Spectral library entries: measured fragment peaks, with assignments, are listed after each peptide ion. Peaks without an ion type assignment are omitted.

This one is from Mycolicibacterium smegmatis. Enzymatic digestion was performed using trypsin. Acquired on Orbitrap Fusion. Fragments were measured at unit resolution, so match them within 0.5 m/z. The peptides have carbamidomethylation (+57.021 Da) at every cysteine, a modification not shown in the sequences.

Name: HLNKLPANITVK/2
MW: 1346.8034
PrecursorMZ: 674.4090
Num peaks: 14
129.17 100 y1-18
147.07 12 y1
223.17 75 a2
228.11 14 y2-18
229.17 25 y2-17
246.16 15 y2
251.18 68 b2
347.12 47 y3
493.15 33 b4
606.54 31 b5
774.44 31 b7
855.49 21 y8
888.36 17 b8
984.57 11 b9-17
Confidence in the match: high

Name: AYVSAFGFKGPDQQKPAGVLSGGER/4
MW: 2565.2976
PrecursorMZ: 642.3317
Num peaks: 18
120.21 10 imm(F)
136.07 75 imm(Y)
175.07 9 y1
207.12 76 a2
235.13 61 b2
418.17 11 y4
421.36 9 b4
505.27 16 y5
618.36 11 y6
745.41 36 y22(3+)
774.47 24 y8
798.29 12 y16(2+) or b24(3+)
845.47 15 y9
862.54 10 y17(2+)
942.54 100 y10
943.56 70 y10 isotope
964.78 14 y19(2+)
1070.66 8 y11
Confidence in the match: high